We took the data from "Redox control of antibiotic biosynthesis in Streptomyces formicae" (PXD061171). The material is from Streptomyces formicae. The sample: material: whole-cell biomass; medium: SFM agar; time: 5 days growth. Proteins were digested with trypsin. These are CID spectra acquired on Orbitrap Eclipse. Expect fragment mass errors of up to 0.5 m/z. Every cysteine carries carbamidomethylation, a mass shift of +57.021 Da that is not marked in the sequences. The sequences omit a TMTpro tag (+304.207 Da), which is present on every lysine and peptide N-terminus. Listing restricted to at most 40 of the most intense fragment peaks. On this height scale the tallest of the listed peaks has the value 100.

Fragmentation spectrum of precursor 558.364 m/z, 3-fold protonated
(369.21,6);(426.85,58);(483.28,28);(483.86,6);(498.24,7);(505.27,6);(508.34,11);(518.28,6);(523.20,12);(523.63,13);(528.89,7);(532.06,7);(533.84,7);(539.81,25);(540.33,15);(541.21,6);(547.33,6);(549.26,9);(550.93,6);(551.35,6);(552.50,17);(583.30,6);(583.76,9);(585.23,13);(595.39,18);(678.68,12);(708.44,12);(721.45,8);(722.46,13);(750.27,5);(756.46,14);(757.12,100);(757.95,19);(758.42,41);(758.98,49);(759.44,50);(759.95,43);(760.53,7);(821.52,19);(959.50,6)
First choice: KDIISGK
Conf.: firm
PTMs: only the fixed ones; Elemental formula: C57[13C]21H136N12[15N]6O20; Bond coverage: 5 of 6; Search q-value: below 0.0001; Protein's organism: Streptomyces formicae
Interpreted peaks:
b1(2+) 369.21
b2(2+) 426.85
b3(2+) 483.28
y2 508.34
b4(2+) 539.81
precursor-H2O(3+) 552.50
b5(2+) 583.76
y3 595.39
y4 708.44
y5 821.52